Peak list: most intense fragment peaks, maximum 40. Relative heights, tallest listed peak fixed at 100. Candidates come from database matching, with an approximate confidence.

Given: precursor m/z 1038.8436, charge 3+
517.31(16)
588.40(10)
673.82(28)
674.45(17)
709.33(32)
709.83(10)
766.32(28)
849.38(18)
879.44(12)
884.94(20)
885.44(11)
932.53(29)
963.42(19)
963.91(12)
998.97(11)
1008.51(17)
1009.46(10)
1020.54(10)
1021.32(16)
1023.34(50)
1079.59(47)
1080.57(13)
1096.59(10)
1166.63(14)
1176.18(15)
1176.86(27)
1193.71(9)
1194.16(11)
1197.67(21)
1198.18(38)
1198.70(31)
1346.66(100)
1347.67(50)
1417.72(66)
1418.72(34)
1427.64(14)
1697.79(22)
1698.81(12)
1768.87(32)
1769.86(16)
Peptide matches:
- [TMTpro]-LVATDGAFSMDGDIAPLQEIC[Carbamidomethyl]C[Carbamidomethyl]LASR [90%]
Calculated monoisotopic mass: 3113.5156 Da
Error: -2.1 ppm
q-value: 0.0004
Measured neutral mass: 3113.509 Da
Order not shown by the fragments: L1-V2, T4-A7, M10-I14, P16-Q18, C21-A24, S25-R26
Peak annotations:
766.32 → y6
879.44 → y7
1008.51 → y8
1346.66 → y11
673.82 → y11^2
1417.72 → y12
709.33 → y12^2
517.31 → b2
588.40 → b3
932.53 → b7
1079.59 → b8
1166.63 → b9
1697.79 → b14
849.38 → b14^2
1768.87 → b15
884.94 → b15^2
1427.64 → b24^2
1009.46 → y8 M+1
1080.57 → b8 M+1
1347.67 → y11 M+1
1418.72 → y12 M+1
1698.81 → b14 M+1
1769.86 → b15 M+1

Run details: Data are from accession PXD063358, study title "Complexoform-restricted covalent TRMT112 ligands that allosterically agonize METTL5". Sample source (organism): Homo sapiens. Sample conditions: strain: Ramos; material: cells; extract: streptavidin enrichment of probe-labelled proteins (protein-directed ABPP); method: TMT multiplex, MS3, Orbitrap; multiplexed conditions: DMSO or competitors FWG-1A, FWG-1B, FWG-2A, FWG-2B (50 µM, 3 h) followed by alkyne probes FWG-3A, FWG-3B, FWG-4A, FWG-4B (10 µM, 1 h); fraction: 07. The protease here was trypsin. How were the ions fragmented? By CID. MS2 resolution: low (0.5 m/z tolerance).